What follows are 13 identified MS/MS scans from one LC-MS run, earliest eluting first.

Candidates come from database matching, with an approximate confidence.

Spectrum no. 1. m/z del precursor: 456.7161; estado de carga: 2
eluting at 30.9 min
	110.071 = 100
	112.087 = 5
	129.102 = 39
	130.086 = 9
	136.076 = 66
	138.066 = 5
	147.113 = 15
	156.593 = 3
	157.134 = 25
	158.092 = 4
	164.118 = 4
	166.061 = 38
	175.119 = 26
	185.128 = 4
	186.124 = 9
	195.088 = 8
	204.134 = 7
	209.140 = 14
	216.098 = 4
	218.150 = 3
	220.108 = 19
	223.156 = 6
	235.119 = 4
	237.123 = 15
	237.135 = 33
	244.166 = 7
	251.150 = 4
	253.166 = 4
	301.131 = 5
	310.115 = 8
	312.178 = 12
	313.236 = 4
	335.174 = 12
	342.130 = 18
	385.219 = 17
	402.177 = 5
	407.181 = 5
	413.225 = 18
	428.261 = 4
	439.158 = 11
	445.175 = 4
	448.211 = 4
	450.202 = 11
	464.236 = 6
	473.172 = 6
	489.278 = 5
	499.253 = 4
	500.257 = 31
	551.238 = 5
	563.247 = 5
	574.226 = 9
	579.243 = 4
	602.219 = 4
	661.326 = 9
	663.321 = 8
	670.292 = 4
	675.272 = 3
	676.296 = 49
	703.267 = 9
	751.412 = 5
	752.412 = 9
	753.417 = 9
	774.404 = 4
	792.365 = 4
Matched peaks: 147.113: y1 | 204.134: y2 | 335.174: y3 | 450.202: y4 | 579.243: y5 | 676.296: y6 | 407.181: y7++ | 237.135: b2 | 129.102: y1-H2O | 130.086: y1-NH3 | 186.124: y2-H2O | 209.140: a2 | 342.130: internal PED | 473.172: internal PEDM | 110.071: immonium H
Likeliest peptide: VHPEDMGK
Assignment confidence: very strong, 99%

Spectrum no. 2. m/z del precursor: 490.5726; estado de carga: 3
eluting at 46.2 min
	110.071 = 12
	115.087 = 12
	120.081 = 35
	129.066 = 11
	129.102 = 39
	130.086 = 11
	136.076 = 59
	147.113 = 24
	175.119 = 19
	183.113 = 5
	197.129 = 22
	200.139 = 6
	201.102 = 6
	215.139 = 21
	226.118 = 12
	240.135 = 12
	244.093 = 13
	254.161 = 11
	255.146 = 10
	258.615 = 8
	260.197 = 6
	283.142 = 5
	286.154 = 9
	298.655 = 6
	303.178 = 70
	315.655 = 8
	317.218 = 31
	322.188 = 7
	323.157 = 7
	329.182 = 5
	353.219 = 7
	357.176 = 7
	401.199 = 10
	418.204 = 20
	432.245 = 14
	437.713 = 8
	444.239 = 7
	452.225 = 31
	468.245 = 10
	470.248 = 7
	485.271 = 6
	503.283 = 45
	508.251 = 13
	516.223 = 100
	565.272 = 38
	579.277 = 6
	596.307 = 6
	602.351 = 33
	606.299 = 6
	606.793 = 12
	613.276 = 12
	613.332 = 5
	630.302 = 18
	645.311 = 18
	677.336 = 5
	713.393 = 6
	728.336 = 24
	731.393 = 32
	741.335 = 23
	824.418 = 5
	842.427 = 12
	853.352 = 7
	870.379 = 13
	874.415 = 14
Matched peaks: 175.119: y1 | 303.178: y2 | 418.204: y3 | 565.272: y4 | 283.142: y4++ | 728.336: y5 | 286.154: y2-NH3 | 240.135: b2-H2O | 353.219: b3-H2O | 468.245: b4-H2O | 596.307: b5-H2O | 298.655: b5-H2O++ | 357.176: internal IDQ | 485.271: internal KIDQ | 120.081: immonium F | 136.076: immonium Y
Likeliest peptide: EKIDQQYFDQR
Assignment confidence: very strong, 99%
Probable second peptide in the scan: RPM[Oxidation]DPQEVADGLK (3+, m/z 491.25): 147.113: y1 | 254.161: b2 | 260.197: y2 | 317.218: y3 | 401.199: b3 | 432.245: y4 | 503.283: y5 | 516.223: b4 | 602.351: y6 | 613.276: b5 | 731.393: y7 | 741.335: b6 | 870.379: b7

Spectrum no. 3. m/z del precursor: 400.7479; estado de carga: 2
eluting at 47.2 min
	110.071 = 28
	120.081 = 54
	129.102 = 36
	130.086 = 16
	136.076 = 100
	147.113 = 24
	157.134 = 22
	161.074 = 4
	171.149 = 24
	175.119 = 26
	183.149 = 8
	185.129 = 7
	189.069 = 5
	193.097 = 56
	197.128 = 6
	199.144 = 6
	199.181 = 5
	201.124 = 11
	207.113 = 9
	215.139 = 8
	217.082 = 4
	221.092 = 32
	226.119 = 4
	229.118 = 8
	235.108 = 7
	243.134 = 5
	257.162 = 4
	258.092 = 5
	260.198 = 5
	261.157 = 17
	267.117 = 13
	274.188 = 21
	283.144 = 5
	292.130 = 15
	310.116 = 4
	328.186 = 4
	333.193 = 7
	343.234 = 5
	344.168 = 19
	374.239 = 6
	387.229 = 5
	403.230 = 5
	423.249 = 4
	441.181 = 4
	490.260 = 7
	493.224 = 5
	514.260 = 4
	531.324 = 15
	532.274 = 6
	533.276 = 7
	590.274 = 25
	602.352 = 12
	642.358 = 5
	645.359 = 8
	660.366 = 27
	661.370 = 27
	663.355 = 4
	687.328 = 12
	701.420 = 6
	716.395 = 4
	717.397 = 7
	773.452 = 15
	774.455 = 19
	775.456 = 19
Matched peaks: 147.113: y1 | 261.157: y2 | 374.239: y3 | 602.352: y5 | 701.420: y6 | 199.144: b2 | 129.102: y1-H2O | 130.086: y1-NH3 | 171.149: a2
Likeliest peptide: VVDIINK
Assignment confidence: strong, 90%

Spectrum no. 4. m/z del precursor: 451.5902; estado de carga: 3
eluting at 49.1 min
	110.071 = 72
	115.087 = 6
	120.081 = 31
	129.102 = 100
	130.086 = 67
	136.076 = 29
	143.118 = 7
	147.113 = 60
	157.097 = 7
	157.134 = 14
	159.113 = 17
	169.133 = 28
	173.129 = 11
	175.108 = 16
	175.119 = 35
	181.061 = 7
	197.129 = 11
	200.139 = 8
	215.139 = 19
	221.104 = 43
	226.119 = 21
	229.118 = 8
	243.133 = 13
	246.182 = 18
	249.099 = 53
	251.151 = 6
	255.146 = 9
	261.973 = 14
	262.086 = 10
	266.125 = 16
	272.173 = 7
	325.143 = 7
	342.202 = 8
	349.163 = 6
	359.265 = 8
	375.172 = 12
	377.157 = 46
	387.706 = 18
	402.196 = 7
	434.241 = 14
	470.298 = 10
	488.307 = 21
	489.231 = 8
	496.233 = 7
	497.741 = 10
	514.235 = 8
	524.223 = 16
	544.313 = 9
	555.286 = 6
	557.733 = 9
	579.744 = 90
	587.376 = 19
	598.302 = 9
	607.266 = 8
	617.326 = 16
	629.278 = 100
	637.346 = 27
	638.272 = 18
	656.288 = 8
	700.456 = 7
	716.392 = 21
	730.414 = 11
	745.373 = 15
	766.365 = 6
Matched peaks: 147.113: y1 | 617.326: y6 | 730.414: y7 | 434.241: y8++ | 129.102: y1-H2O | 130.086: y1-NH3 | 175.108: a2 | 110.071: immonium H
Likeliest peptide: TTVALHIAAEAQK
Assignment confidence: strong, 90%

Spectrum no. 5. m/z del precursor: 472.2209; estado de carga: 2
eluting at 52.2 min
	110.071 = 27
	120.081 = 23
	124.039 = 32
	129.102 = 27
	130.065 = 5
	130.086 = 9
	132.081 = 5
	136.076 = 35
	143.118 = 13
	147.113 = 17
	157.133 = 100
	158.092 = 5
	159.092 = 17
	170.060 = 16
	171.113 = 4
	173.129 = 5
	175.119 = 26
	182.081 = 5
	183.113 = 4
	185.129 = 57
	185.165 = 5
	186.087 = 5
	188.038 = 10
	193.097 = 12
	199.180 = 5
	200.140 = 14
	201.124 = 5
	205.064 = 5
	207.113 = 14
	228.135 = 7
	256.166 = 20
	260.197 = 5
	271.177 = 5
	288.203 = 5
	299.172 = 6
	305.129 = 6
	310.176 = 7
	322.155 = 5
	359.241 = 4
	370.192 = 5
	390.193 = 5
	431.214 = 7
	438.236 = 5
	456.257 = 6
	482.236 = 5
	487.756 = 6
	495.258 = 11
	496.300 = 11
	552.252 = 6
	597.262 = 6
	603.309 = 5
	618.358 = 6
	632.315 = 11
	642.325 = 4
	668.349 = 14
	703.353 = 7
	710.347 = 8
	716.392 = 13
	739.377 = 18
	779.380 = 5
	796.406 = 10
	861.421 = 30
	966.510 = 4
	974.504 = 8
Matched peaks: 147.113: y1 | 438.236: y4 | 642.325: y6 | 739.377: y7 | 370.192: y7++ | 205.064: b2 | 129.102: y1-H2O | 130.086: y1-NH3 | 120.081: immonium F
Likeliest peptide: GM[Oxidation]PGFSFGK
Assignment confidence: strong, 90%

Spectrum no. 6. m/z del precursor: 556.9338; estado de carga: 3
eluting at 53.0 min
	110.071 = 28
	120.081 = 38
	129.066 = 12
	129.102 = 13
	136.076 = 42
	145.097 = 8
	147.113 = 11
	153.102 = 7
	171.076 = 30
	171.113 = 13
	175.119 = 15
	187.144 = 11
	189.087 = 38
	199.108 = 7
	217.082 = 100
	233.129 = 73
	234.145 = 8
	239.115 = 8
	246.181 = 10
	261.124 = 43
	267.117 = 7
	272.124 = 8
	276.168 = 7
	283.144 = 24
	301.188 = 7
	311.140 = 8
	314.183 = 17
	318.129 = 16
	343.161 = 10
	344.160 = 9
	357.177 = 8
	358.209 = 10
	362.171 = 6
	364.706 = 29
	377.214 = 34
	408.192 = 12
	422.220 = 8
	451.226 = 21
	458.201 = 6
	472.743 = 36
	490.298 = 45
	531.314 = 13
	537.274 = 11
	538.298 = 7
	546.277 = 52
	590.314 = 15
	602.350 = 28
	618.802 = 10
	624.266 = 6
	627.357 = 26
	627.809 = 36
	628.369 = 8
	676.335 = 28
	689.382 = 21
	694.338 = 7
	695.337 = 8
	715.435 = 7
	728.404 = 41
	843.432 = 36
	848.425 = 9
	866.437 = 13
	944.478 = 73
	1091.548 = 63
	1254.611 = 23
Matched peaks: 175.119: y1 | 276.168: y2 | 377.214: y3 | 490.298: y4 | 627.357: y5 | 314.183: y5++ | 728.404: y6 | 364.706: y6++ | 843.432: y7 | 422.220: y7++ | 944.478: y8 | 472.743: y8++ | 1091.548: y9 | 546.277: y9++ | 1254.611: y10 | 627.809: y10++ | 676.335: y11++ | 451.226: y11+++ | 217.082: b2 | 318.129: b3 | 537.274: y9-H2O++ | 618.802: y10-H2O++ | 189.087: a2 | 171.113: internal TP-CO | 199.108: internal TP | 233.129: internal PY-CO | 239.115: internal TH | 261.124: internal PY | 283.144: internal YF-CO | 311.140: internal YF | 344.160: internal TPY-H2O | 362.171: internal TPY | 408.192: internal PYF | 624.266: internal PYFTD | 110.071: immonium H | 120.081: immonium F | 136.076: immonium Y
Likeliest peptide: TDTPYFTDTHLTTR
Assignment confidence: very strong, 99%

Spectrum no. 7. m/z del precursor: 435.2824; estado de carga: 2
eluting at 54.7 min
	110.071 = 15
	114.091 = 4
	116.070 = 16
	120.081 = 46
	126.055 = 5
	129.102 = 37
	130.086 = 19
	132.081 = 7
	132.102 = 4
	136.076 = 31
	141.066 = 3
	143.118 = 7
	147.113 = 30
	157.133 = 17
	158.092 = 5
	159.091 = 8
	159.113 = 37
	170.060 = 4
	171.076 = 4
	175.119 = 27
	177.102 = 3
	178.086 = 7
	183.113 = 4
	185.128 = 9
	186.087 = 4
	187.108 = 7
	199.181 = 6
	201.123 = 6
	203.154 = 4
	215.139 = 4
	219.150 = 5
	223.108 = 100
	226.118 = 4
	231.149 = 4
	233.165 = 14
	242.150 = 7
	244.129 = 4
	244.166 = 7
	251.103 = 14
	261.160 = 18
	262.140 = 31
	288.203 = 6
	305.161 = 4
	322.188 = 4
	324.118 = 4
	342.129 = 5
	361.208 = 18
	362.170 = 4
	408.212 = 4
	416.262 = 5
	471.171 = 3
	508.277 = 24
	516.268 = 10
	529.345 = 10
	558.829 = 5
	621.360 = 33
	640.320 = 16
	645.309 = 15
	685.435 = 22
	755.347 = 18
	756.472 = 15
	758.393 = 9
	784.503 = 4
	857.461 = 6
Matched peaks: 175.119: y1 | 288.203: y2 | 416.262: y4 | 529.345: y5 | 685.435: y7 | 756.472: y8 | 185.128: b2 | 242.150: b3 | 158.092: y1-NH3 | 157.133: a2
Likeliest peptide: IAGVIAGIR
Assignment confidence: strong, 90%

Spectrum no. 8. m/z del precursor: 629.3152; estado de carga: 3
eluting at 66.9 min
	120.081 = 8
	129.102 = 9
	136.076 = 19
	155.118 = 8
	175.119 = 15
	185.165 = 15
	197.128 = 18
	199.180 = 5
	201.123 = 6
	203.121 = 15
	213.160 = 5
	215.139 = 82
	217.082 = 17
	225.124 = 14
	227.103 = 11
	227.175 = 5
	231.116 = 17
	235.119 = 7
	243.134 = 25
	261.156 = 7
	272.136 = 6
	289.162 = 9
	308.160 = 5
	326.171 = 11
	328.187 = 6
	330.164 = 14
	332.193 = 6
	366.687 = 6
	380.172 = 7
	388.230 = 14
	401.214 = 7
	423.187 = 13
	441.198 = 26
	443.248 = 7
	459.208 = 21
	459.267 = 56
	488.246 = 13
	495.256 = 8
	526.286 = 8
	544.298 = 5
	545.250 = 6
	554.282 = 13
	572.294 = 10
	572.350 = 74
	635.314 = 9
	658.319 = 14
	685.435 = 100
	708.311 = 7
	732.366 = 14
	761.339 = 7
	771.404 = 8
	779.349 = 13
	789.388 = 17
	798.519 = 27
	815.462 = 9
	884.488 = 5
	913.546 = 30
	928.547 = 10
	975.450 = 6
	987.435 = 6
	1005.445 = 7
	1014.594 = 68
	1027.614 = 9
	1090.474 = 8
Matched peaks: 175.119: y1 | 401.214: y3 | 488.246: y4 | 635.314: y5 | 732.366: y6 | 366.687: y6++ | 789.388: y7 | 975.450: y9 | 1090.474: y10 | 213.160: b2 | 328.187: b3 | 185.165: a2 | 120.081: immonium F
Likeliest peptide: VIDVANALDGEGPFSPER
Assignment confidence: strong, 90%

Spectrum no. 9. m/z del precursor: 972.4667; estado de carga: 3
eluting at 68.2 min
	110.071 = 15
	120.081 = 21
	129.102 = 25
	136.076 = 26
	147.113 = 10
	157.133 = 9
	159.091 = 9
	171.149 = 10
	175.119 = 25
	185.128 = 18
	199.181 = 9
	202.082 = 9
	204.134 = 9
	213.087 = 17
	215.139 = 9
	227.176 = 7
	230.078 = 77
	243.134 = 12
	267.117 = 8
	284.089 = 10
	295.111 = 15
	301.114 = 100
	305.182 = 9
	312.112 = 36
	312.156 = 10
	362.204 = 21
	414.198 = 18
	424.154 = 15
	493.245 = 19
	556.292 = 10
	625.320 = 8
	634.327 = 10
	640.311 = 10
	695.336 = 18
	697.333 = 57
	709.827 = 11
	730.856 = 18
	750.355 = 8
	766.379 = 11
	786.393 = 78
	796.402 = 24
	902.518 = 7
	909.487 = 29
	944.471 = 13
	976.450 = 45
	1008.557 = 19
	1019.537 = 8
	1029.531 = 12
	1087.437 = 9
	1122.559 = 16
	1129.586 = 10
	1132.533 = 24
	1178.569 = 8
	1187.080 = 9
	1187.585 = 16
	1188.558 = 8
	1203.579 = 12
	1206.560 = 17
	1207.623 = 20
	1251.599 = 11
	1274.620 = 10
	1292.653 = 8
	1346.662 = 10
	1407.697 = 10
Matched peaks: 147.113: y1 | 204.134: y2 | 305.182: y3 | 362.204: y4 | 493.245: y5 | 640.311: y6 | 697.333: y7 | 796.402: y8 | 909.487: y9 | 1008.557: y10 | 944.471: y19++ | 1029.531: y21++ | 1122.559: y23++ | 1187.080: y24++ | 1251.599: y25++ | 230.078: b2 | 301.114: b3 | 414.198: b4 | 129.102: y1-H2O | 1178.569: y24-NH3++ | 284.089: b3-NH3 | 202.082: a2 | 157.133: internal AL-CO | 185.128: internal AL | 215.139: internal LE-CO | 243.134: internal LE | 110.071: immonium H | 120.081: immonium F | 1187.585: y24++ isotope
Likeliest peptide: NDALEEGEGLSGAAHNDNIVLVGFMGTGK
Assignment confidence: very strong, 99%

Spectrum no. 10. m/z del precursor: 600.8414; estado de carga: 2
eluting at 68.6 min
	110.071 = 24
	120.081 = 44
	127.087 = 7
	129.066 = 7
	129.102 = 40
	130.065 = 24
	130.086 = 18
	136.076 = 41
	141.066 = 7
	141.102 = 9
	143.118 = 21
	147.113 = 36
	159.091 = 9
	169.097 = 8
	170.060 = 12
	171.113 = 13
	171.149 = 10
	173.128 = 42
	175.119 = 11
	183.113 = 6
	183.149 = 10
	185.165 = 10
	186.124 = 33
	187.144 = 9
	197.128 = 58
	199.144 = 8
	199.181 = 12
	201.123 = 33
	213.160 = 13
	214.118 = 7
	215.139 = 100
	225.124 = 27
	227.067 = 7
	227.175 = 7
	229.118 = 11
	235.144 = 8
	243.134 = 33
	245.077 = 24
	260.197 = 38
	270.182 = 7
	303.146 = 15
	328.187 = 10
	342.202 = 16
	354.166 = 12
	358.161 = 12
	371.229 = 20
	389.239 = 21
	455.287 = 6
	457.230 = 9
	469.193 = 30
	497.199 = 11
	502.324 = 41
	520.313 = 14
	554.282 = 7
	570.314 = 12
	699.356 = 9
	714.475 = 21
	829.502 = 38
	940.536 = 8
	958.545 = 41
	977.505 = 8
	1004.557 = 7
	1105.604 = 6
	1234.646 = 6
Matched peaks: 147.113: y1 | 260.197: y2 | 389.239: y3 | 502.324: y4 | 714.475: y6 | 829.502: y7 | 958.545: y8 | 243.134: b2 | 699.356: b6 | 129.102: y1-H2O | 130.086: y1-NH3 | 371.229: y3-H2O | 940.536: y8-H2O | 225.124: b2-H2O | 354.166: b3-H2O | 469.193: b4-H2O | 215.139: a2 | 185.165: internal IV-CO | 201.123: internal DI-CO | 213.160: internal IV | 227.067: internal ED-H2O | 229.118: internal DI | 245.077: internal ED | 328.187: internal DIV | 342.202: internal VLE | 358.161: internal LED | 455.287: internal IVLE | 457.230: internal EDIV
Likeliest peptide: ELEDIVLELK
Assignment confidence: very strong, 99%

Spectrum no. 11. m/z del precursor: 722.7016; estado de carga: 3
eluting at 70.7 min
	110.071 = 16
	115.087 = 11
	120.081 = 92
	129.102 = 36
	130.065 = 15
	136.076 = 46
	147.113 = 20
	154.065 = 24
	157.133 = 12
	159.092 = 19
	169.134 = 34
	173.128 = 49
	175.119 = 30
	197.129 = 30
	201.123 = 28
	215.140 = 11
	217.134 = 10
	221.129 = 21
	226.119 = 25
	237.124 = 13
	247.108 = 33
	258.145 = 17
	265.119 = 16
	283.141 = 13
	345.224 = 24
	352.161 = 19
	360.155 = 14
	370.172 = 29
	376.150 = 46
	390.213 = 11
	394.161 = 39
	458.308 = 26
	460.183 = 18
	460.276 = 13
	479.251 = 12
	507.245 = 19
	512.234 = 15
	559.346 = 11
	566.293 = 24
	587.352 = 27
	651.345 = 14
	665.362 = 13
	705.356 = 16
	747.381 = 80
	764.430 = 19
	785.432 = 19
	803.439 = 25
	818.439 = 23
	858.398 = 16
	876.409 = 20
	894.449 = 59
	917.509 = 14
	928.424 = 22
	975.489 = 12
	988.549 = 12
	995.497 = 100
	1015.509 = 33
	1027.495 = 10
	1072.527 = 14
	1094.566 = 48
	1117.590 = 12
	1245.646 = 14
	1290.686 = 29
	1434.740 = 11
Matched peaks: 175.119: y1 | 345.224: y3 | 458.308: y4 | 587.352: y5 | 747.381: y6 | 894.449: y7 | 995.497: y8 | 1094.566: y9 | 1290.686: y11 | 1434.740: y13 | 265.119: b2 | 394.161: b3 | 507.245: b4 | 876.409: b8 | 1072.527: b10 | 247.108: b2-H2O | 376.150: b3-H2O | 858.398: b8-H2O | 237.124: a2 | 479.251: a4 | 169.134: internal PV-CO | 197.129: internal PV | 226.119: internal PQ | 283.141: internal PQG | 370.172: internal PQGS | 460.183: internal C[Carbamidomethyl]ELG | 566.293: internal PQGSPV | 120.081: immonium F | 136.076: immonium Y
Likeliest peptide: YTEIPQGSPVVTFC[Carbamidomethyl]ELGIR
Assignment confidence: very strong, 99%
Probable second peptide in the scan: SLGAEAVLSEVWGK (2+, m/z 723.39): 147.113: y1 | 201.123: b2 | 258.145: b3 | 390.213: y3 | 705.356: y6 | 818.439: y7 | 917.509: y8 | 988.549: y9 | 1117.590: y10 | 1245.646: y12

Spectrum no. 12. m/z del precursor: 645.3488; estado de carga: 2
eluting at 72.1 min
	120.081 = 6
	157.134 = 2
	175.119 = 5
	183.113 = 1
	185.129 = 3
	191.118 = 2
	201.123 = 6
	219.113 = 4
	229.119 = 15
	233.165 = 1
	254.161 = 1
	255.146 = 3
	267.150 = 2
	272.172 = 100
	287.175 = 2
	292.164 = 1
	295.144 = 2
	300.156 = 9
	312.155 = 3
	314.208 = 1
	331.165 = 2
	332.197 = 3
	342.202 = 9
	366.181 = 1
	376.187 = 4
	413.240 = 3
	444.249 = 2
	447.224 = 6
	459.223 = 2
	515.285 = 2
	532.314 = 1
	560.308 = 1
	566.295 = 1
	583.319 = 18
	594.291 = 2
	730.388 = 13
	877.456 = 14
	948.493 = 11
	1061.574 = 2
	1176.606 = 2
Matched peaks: 175.119: y1 | 272.172: y2 | 583.319: y5 | 292.164: y5++ | 730.388: y6 | 877.456: y7 | 948.493: y8 | 1061.574: y9 | 1176.606: y10 | 229.119: b2 | 342.202: b3 | 413.240: b4 | 560.308: b5 | 254.161: y2-H2O | 255.146: y2-NH3 | 566.295: y5-NH3 | 201.123: a2 | 314.208: a3 | 532.314: a5 | 157.134: internal IA-CO | 185.129: internal IA | 191.118: internal AF-CO | 219.113: internal AF | 267.150: internal FF-CO | 295.144: internal FF | 300.156: internal DIA | 312.155: internal PVD | 332.197: internal IAF | 366.181: internal AFF | 447.224: internal DIAF | 459.223: internal FPVD | 120.081: immonium F
Likeliest peptide: IDIAFFPVDPR
Assignment confidence: strong, 95%

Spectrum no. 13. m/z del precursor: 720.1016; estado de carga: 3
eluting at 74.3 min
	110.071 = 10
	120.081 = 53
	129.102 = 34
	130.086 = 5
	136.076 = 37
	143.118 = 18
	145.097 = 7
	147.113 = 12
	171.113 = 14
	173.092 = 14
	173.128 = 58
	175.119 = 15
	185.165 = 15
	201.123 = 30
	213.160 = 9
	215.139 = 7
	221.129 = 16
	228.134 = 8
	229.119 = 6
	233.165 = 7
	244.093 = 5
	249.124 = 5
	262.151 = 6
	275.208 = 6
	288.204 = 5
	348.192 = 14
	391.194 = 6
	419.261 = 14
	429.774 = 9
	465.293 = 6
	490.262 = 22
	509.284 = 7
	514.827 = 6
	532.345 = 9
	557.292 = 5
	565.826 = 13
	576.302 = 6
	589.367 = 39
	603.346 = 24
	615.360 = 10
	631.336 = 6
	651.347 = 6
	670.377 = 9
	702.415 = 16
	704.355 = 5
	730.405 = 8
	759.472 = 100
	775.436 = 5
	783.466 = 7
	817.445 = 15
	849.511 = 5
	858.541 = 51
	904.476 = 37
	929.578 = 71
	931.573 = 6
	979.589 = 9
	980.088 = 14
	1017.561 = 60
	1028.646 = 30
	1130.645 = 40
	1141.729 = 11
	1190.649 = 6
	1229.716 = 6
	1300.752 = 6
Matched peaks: 147.113: y1 | 275.208: y2 | 419.261: y4 | 532.345: y5 | 589.367: y6 | 759.472: y8 | 858.541: y9 | 429.774: y9++ | 929.578: y10 | 465.293: y10++ | 1028.646: y11 | 514.827: y11++ | 1141.729: y12 | 849.511: y17++ | 979.589: y19++ | 201.123: b2 | 348.192: b3 | 576.302: b5 | 775.436: b7 | 904.476: b8 | 1017.561: b9 | 509.284: b9++ | 1130.645: b10 | 565.826: b10++ | 1229.716: b11 | 615.360: b11++ | 1300.752: b12 | 129.102: y1-H2O | 130.086: y1-NH3 | 173.128: a2 | 143.118: internal VA-CO | 171.113: internal VA | 185.165: internal LV-CO | 213.160: internal LV | 228.134: internal AVG | 229.119: internal LD | 120.081: immonium F | 980.088: y19++ isotope
Likeliest peptide: SIFLDKAEILVAVGLGLGSKK
Assignment confidence: very strong, 99%

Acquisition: Digestion protease: trypsin. Instrument used: Orbitrap Exploris 480. Fragmentation used: HCD.